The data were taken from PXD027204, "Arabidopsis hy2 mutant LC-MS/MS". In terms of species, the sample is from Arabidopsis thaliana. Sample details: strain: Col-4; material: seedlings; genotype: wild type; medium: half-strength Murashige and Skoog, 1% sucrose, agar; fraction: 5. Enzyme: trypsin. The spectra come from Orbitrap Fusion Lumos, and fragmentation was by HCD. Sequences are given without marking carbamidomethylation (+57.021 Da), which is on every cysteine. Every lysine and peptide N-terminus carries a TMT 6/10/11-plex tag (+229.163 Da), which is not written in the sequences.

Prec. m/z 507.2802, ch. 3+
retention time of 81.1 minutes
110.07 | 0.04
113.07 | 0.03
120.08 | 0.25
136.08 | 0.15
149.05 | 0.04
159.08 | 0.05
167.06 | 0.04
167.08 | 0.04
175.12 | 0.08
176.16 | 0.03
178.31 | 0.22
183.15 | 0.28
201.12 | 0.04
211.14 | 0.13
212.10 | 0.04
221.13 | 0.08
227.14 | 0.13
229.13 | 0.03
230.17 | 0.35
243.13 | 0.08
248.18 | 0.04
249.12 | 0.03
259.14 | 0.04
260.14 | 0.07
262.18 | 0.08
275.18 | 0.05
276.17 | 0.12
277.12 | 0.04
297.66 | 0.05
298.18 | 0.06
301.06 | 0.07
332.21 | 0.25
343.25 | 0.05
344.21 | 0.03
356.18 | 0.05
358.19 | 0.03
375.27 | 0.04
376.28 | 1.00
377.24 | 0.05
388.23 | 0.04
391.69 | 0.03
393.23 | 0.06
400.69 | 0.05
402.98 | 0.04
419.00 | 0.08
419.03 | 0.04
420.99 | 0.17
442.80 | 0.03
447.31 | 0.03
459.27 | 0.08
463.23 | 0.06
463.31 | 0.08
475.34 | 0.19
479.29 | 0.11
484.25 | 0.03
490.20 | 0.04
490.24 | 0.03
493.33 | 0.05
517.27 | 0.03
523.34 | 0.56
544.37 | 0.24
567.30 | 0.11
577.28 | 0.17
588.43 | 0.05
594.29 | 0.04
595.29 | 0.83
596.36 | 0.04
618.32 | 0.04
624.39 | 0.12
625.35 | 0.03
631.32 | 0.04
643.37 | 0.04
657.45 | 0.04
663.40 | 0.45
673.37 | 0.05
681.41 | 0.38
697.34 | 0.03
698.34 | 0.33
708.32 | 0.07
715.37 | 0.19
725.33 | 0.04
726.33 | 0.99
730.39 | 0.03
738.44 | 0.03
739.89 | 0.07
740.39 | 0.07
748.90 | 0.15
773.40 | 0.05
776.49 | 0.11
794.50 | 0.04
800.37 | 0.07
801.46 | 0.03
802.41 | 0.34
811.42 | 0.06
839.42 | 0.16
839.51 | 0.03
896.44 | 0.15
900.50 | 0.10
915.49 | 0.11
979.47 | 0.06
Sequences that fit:
- YDSMLGTFK (99%)
Modifications: only the fixed ones
Molecular formula: C64[13C]8H112N12[15N]2O19S
Explained intensity: 57%
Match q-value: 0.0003
Observed mass: 1518.819 Da
Identified fragments:
- imm F, 120.08
- imm Y, 136.08
- int. GT, 159.08
- int. TF-CO, 221.13
- whole tag, 230.17
- int. TF, 249.12
- y2(2+), 262.18
- y4-H2O(2+), 332.21
- y1, 376.28
- b1, 393.23
- y2, 523.34
- a3, 567.30
- b3-H2O, 577.28
- b3, 595.29
- y3, 624.39
- y4-H2O, 663.40
- y4, 681.41
- a4, 698.34
- b4-H2O, 708.32
- b4, 726.33
- y5-H2O, 776.49
- y5, 794.50
- a5, 811.42
- b5, 839.42
- b6, 896.44
- b7-H2O, 979.47